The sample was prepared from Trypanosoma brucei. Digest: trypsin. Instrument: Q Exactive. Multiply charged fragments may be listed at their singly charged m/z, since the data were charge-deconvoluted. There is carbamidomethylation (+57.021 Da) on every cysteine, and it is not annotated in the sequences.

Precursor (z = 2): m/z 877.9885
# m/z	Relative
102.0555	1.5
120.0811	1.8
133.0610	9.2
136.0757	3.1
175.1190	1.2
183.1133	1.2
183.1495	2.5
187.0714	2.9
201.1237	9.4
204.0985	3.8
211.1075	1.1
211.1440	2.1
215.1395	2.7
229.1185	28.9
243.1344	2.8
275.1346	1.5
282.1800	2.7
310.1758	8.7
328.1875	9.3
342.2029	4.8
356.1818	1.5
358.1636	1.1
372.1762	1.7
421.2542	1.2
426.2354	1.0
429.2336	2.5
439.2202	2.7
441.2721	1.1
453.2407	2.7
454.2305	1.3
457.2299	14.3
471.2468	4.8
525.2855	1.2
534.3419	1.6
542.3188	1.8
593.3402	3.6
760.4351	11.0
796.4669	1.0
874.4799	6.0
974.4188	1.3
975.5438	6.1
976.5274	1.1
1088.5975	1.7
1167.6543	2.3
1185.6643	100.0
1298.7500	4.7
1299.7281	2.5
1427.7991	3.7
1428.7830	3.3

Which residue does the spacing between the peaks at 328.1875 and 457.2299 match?
A residue mass of 129.0426, that of glutamate (E), matches the observed gap of 129.0424.

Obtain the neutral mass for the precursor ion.
1753.962 Da, from (m/z − 1.00728) × 2.

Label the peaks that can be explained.
102.06 is a1; 120.08 is immonium F; 175.12 is y1; 183.15 is LP-CO internal; 201.12 is a2; 211.11 is b2-H2O; 211.14 is LP internal; 215.14 is LT internal; 229.12 is b2; 243.13 is EL internal; 310.18 is b3-H2O; 328.19 is b3; 342.20 is VEL internal; 421.25 is y3; 426.24 is PLTN internal; 429.23 is y7-NH3^2; 439.22 is b4-H2O; 441.27 is VVEL internal; 454.23 is NPEL internal; 457.23 is b4; 534.34 is y4; 593.34 is y10^2; 760.44 is y6; 874.48 is y7; 1167.65 is y10-H2O; 1185.66 is y10; 1298.75 is y11; 1427.80 is y12

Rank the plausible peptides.
1. EVVELPLTNPELFVR, 99%

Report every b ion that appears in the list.
b2, b3 and b4.